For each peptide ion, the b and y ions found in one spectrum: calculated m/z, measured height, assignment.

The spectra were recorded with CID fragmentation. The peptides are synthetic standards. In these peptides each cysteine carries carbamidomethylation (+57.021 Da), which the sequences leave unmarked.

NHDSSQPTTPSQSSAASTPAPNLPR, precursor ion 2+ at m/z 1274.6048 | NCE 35
367.136:1 <b3>
385.256:1 <y3>
454.168:4 <b4>
541.200:3 <b5>
596.352:26 <y5>
634.833:12 <y13++>
667.389:3 <y6>
669.259:26 <b6>
764.441:55 <y7>
766.311:5 <b7>
865.489:20 <y8>
867.359:6 <b8>
940.479:4 <y19++>
941.414:6 <b19++>
952.521:25 <y9>
968.407:27 <b9>
1004.508:2 <y20++>
1023.558:14 <y10>
1025.459:1 <b21++>
1048.024:2 <y21++>
1091.540:6 <y22++>
1094.595:8 <y11>
1149.054:5 <y23++>
1152.492:4 <b11>
1181.627:11 <y12>
1187.549:2 <b24++>
1217.583:14 <y24++>
1268.659:4 <y13>
1367.582:2 <b13>
1396.718:4 <y14>
1454.614:1 <b14>
1483.750:5 <y15>
1525.651:5 <b15>
1580.803:100 <y16>
1596.688:10 <b16>
1681.850:16 <y17>
1683.720:9 <b17>
1782.898:3 <y18>
1784.768:12 <b18>
1879.951:64 <y19>
1881.821:26 <b19>
1952.858:12 <b20>

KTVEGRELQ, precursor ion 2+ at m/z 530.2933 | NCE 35
230.150:7 <b2>
260.160:4 <y2>
329.218:5 <b3>
400.717:2 <b7++>
415.722:2 <y7++>
457.259:24 <b8++>
458.261:24 <b4>
466.246:9 <y8++>
515.282:1 <b5>
545.304:3 <y4>
602.326:41 <y5>
671.383:3 <b6>
731.368:39 <y6>
800.426:6 <b7>
830.437:65 <y7>
913.510:33 <b8>
931.484:100 <y8>

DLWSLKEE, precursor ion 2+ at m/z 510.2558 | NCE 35
148.060:2 <y1>
229.118:27 <b2>
259.645:12 <y4++>
277.103:7 <y2>
396.200:67 <y6++>
405.198:28 <y3>
415.198:39 <b3>
436.729:3 <b7++>
452.742:2 <y7++>
502.230:6 <b4>
518.282:21 <y4>
605.314:100 <y5>
615.314:14 <b5>
743.409:5 <b6>
791.393:99 <y6>
872.451:21 <b7>

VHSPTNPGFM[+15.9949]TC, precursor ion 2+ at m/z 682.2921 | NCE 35
237.135:5 <b2>
280.096:10 <y2>
318.659:2 <b6++>
395.696:4 <b8++>
427.132:9 <y3>
522.267:15 <b5>
574.200:9 <y4>
593.271:21 <b11++>
632.758:11 <y11++>
636.310:94 <b6>
728.274:100 <y6>
733.363:2 <b7>
790.384:10 <b8>
842.317:14 <y7>
937.453:6 <b9>
943.365:1 <y8>
1084.488:12 <b10>
1127.450:1 <y10>
1185.536:4 <b11>

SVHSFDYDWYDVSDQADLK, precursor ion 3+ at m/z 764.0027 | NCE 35
260.197:7 <y2>
279.637:3 <b5++>
375.224:10 <y3>
438.227:3 <y8++>
446.261:7 <y4>
476.196:2 <b8++>
495.741:4 <y9++>
558.267:2 <b5>
569.235:25 <b9++>
574.320:9 <y5>
577.272:18 <y10++>
650.767:48 <b10++>
670.312:10 <y11++>
673.294:6 <b6>
689.346:40 <y6>
708.281:70 <b11++>
727.825:2 <y12++>
776.378:100 <y7>
801.331:35 <b13++>
836.357:4 <b7>
858.844:7 <b14++>
875.447:29 <y8>
922.874:19 <b15++>
940.405:2 <y15++>
951.384:16 <b8>
958.392:31 <b16++>
983.921:1 <y16++>
990.474:51 <y9>
1015.906:38 <b17++>
1052.450:2 <y17++>
1072.448:61 <b18++>
1137.464:25 <b9>
1153.537:13 <y10>
1300.527:5 <b10>
1415.554:6 <b11>
1514.622:2 <b12>

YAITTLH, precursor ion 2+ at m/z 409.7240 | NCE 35
156.077:3 <y1>
235.108:59 <b2>
236.132:7 <y4++>
269.161:2 <y2>
292.674:6 <y5++>
348.192:14 <b3>
370.208:6 <y3>
449.239:3 <b4>
471.256:45 <y4>
584.340:100 <y5>
655.377:9 <y6>

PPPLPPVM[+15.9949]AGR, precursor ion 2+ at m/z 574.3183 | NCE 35
195.113:3 <b2>
372.197:45 <y7++>
405.250:15 <b4>
428.739:2 <y8++>
450.213:1 <y4>
477.266:13 <y9++>
502.302:2 <b5>
525.792:100 <y10++>
646.334:3 <y6>
743.387:39 <y7>
856.471:2 <y8>
953.524:29 <y9>
1050.576:1 <y10>

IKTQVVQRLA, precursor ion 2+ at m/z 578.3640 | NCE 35
242.186:20 <b2>
293.687:1 <y5++>
343.234:7 <b3>
359.240:17 <y3>
399.248:2 <b7++>
457.775:3 <y8++>
471.293:7 <b4>
477.298:36 <b8++>
487.299:17 <y4>
521.822:31 <y9++>
533.840:100 <b9++>
570.361:76 <b5>
586.367:31 <y5>
669.429:11 <b6>
685.436:21 <y6>
797.488:11 <b7>
813.494:30 <y7>
914.542:100 <y8>
953.589:3 <b8>

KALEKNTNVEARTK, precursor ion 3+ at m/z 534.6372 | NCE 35
352.208:2 <y6++>
393.229:1 <b7++>
404.262:1 <y3>
409.230:1 <y7++>
442.266:4 <b4>
450.251:3 <b8++>
459.754:3 <y8++>
475.299:11 <y4>
499.785:5 <b9++>
516.775:5 <y9++>
564.306:1 <b10++>
570.361:2 <b5>
580.823:9 <y10++>
604.341:22 <y5>
645.344:9 <y11++>
684.404:2 <b6>
701.886:41 <y12++>
703.410:15 <y6>
728.399:20 <b13++>
737.405:100 <y13++>
817.453:3 <y7>